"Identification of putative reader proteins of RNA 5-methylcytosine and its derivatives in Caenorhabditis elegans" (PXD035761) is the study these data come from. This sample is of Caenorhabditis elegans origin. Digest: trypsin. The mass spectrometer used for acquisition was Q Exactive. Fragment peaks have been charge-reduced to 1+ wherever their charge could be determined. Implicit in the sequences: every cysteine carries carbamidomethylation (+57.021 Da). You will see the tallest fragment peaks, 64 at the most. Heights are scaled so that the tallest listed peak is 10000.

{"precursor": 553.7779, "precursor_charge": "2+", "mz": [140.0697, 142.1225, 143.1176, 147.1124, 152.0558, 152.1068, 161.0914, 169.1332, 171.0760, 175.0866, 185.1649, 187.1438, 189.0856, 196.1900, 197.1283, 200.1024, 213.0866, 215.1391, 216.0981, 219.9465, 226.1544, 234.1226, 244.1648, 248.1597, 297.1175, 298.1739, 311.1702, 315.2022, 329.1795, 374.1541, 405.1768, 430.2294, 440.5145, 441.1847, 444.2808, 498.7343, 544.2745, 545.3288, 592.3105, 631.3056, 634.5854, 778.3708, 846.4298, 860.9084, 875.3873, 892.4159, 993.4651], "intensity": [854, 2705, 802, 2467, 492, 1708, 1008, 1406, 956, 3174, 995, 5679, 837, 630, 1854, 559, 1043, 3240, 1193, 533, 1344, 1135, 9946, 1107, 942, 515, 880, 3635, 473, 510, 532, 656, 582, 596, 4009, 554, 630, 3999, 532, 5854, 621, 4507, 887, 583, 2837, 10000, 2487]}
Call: LTNFSNDAPK, confident, 99%
Error: +0.8 ppm | Explained intensity: 63% | Bond coverage: 9 of 9 | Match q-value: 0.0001 | Protein match: Mediator of RNA polymerase II transcription subunit 13 (let-19, Q93442) | Position in protein: 99-108 | Measured neutral mass: 1105.541 Da | Order not fixed by the main ion series: none
Assigned peaks: 147.1124 (y1); 187.1438 (a2); 197.1283 (b2-H2O); 215.1391 (b2); 216.0981 (TN internal); 226.1544 (y2-H2O); 244.1648 (y2); 298.1739 (y3-NH3); 311.1702 (b3-H2O); 315.2022 (y3); 329.1795 (b3); 430.2294 (y4); 544.2745 (y5); 631.3056 (y6); 778.3708 (y7); 875.3873 (y8-NH3); 892.4159 (y8); 993.4651 (y9)